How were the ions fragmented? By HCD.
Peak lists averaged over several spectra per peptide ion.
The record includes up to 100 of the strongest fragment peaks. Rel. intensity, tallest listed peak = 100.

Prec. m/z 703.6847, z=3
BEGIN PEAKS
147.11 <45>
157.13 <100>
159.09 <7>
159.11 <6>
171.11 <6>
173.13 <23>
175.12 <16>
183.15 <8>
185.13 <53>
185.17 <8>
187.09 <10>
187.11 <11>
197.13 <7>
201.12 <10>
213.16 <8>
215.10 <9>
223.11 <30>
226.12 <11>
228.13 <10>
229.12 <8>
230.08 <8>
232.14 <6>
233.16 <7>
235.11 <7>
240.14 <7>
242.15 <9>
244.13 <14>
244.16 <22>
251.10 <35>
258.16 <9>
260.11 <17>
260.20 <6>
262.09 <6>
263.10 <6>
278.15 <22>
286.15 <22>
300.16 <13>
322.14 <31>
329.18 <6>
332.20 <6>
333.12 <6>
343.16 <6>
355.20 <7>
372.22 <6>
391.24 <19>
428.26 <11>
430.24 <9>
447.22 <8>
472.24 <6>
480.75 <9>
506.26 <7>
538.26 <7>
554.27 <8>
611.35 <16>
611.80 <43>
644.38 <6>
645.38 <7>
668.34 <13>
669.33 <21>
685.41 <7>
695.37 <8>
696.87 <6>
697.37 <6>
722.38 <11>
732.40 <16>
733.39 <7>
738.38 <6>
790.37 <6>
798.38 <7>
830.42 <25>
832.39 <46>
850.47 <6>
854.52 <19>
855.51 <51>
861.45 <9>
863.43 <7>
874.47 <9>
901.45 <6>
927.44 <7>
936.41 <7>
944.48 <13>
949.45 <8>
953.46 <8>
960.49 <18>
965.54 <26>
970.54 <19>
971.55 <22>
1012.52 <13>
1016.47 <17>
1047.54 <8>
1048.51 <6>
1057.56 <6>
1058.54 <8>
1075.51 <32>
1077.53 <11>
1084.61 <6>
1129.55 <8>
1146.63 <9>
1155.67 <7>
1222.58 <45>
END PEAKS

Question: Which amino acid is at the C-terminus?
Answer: Lysine, i.e. K.

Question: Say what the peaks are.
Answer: 147.11 is y1; 230.08 is int. GGD; 278.15 is y2; 332.20 is int. AIF; 391.24 is y3; 447.22 is int. AIFD; 472.24 is y7-17^2; 480.75 is y7^2; 506.26 is y4; 538.26 is y8^2; 554.27 is int. FDKY; 611.80 is y9^2; 668.34 is y10^2; 669.33 is y5; 832.39 is y6; 960.49 is y7; 970.54 is b10-64; 971.55 is b10-64 13C; 1075.51 is y8; 1222.58 is y9

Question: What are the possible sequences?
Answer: VM[+15.9949]VGGDKAIFDKYYDLMK - 99%

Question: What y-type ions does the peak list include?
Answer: y1, y2, y3, y4, y5, y6, y7, y8, y9 and y10.

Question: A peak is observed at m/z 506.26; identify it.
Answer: The peak at m/z 506.26 is assigned to y4, which represents the last 4 residues (DLMK), charge 1+.